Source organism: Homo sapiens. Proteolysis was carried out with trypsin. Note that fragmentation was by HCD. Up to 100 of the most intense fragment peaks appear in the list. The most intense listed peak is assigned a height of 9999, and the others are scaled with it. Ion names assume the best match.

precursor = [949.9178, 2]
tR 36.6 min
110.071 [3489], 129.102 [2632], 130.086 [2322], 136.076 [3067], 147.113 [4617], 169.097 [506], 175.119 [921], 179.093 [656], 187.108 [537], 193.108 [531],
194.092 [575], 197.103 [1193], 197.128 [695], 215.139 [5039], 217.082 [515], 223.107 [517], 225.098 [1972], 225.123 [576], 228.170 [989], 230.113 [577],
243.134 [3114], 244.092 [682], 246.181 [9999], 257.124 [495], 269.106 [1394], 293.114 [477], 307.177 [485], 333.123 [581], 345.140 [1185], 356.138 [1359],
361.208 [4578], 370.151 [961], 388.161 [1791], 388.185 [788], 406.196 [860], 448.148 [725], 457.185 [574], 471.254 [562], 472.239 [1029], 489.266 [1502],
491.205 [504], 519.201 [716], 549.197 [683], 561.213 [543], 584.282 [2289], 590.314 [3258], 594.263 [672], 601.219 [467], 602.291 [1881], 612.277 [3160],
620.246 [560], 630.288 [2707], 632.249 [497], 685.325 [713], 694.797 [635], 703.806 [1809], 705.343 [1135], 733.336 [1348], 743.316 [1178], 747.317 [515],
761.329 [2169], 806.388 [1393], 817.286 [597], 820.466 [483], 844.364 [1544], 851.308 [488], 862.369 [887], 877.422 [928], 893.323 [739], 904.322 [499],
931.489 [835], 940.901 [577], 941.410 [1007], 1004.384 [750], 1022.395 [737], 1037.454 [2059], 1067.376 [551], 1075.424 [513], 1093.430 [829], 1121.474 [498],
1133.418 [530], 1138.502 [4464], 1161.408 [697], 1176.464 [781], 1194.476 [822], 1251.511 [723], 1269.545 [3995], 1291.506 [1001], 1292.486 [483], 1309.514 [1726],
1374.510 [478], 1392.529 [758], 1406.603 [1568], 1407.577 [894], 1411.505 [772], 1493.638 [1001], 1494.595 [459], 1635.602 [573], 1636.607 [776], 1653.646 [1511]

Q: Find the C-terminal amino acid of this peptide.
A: K, lysine.

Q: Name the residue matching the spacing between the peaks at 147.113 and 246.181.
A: The gap amounts to 99.068; the matching residue is valine (V) at residue mass 99.068.

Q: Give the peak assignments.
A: y1 +K 147.113, y2 +V 246.181, y3 +N(deam) 361.208, y4 +Q 489.266, y5 +T 590.314, y6 +D 705.343, y7 +T 806.388, y8 +A 877.422, y9 +C(cam) 1037.454, y10 +T 1138.502, y11 +M 1269.545, y12 +H 1406.603, y12^2+ 703.806, y13 +S 1493.638, y13^2+ 747.317, b2 +EI 243.134, b3 +Y 406.196, b5 +SH 630.288, b6 +M 761.329, b7 +T 862.369, b11 1309.514, b14 +TQN(deam) 1653.646, y1-H2O 129.102, y1-NH3 130.086, y2-H2O 228.170, y4-H2O 471.254, y4-NH3 472.239, y10-NH3 1121.474, y12-H2O^2+ 694.797, b2-H2O 225.123, b3-H2O 388.185, b5-H2O 612.277, b6-H2O 743.316, b7-H2O 844.364, b9-H2O 1075.424, b11-H2O 1291.506, a2 215.139, a5 602.291, a6 733.336, p-NH3^2+ 941.410, int. SH-CO 197.103, int. TD 217.082, int. SH 225.098, int. TQ 230.113, int. QN(deam) 244.092, int. HM 269.106, int. TC(cam)A 333.123, int. DTQ 345.140, int. SHM 356.138, int. HMT 370.151, int. YSH 388.161, int. C(cam)ATD 448.148, int. SHMT 457.185, int. YSHM 519.201, immonium H 110.071, immonium Y 136.076

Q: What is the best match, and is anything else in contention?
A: EIYSHMTC(cam)ATDTQN(deam)VK [secure]